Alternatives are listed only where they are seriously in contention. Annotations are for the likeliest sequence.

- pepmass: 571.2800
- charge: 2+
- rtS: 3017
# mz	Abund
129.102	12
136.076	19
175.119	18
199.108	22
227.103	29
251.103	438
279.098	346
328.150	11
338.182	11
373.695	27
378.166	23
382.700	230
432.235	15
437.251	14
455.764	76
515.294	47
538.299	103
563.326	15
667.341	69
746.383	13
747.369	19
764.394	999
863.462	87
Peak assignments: 175.119 y_1 +R; 338.182 y_2 +Y; 437.251 y_3 +V; 538.299 y_4 +T; 667.341 y_5 +E; 764.394 y_6 +P; 382.700 y_6^2+; 863.462 y_7 +V; 432.235 y_7^2+; 279.098 b_2 +DY; 378.166 b_3 +V; 746.383 y_6-H2O; 747.369 y_6-NH3; 373.695 y_6-H2O^2+; 251.103 a_2; 199.108 PE-CO internal; 227.103 PE internal; 328.150 PET internal; 136.076 imm Y
Hits:
1. DYVPETVYR - confident, 99%
Calculated mass: 1140.5451 Da; Bond coverage: 7 of 8; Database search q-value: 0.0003; From protein: Glycogen synthase kinase-3 beta (GSK3B, P49841); Position in protein: 133-141; Protein's organism: Homo sapiens; Stretches of unproven order: D1-Y2

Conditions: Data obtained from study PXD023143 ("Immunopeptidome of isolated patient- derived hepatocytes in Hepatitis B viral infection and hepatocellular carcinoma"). Species of origin: Homo sapiens. Sample details: extract: HLA-I bound peptides (immunoprecipitation). The experiment did not involve protease digestion of the sample. Note that the data were acquired on Orbitrap Fusion Lumos with HCD fragmentation.